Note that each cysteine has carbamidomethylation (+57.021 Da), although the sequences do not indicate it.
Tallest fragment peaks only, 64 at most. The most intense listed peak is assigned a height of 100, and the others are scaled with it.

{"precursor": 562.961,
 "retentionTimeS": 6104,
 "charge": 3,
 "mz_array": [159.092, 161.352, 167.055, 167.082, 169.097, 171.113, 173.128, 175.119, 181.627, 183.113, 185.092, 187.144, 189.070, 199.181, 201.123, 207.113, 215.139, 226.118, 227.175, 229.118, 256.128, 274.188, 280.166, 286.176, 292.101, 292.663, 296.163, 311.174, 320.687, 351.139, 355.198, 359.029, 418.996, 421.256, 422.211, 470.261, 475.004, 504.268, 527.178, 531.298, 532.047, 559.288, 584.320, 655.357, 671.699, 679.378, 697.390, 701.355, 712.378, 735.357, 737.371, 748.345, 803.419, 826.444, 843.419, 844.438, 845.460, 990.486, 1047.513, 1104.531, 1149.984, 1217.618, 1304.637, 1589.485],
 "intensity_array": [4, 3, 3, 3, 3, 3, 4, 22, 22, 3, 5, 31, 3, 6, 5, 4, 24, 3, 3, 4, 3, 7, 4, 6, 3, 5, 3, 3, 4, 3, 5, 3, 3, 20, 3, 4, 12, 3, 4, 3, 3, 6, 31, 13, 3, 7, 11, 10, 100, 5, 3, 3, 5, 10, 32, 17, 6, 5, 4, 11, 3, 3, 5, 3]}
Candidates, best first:
#1 TLAPSLGGFMGAYFVR [very strong]
PTMs: none; Formula: C79H119N19O20S; Monoisotopic mass: 1685.8599 Da; Intensity explained: 73%; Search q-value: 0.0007; Protein match: Translocator protein (Tspo, G3HXT9); Taxon: Cricetulus griseus; Peptide ends: one end was not made by the enzyme; Order not fixed by the main ion series: T1-L2
What each peak is:
175.12 y1
274.19 y2
421.26 y3
584.32 y4
292.66 y4²⁺
655.36 y5
712.38 y6
843.42 y7
422.21 y7²⁺
990.49 y8
1047.51 y9
1104.53 y10
1217.62 y11
1304.64 y12
701.36 y13²⁺
215.14 b2
286.18 b3
470.26 b5
697.39 b8
679.38 b8-H2O
826.44 b9-H2O
187.14 a2
167.08 PS-H2O internal
169.10 AP internal
171.11 LG internal
173.13 SL-CO internal
183.11 SL-H2O internal
185.09 PS internal
189.07 MG internal
201.12 SL internal
256.13 APS internal
355.20 PSLG internal
559.29 PSLGGF internal

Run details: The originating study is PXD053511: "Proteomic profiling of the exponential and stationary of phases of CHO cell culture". The sample was prepared from Cricetulus griseus. Conditions of this sample: strain: CHO-K1GS (non-antibody producing); material: cell pellet; medium: CD FortiCHO with 4 mM L-glutamine; treatment: cycloheximide before harvest; dose: 100 µg/ml for 5 min; time: 96 h (exponential phase). The proteins had been digested by trypsin. The instrument in this experiment was Orbitrap Eclipse; ions were fragmented by HCD.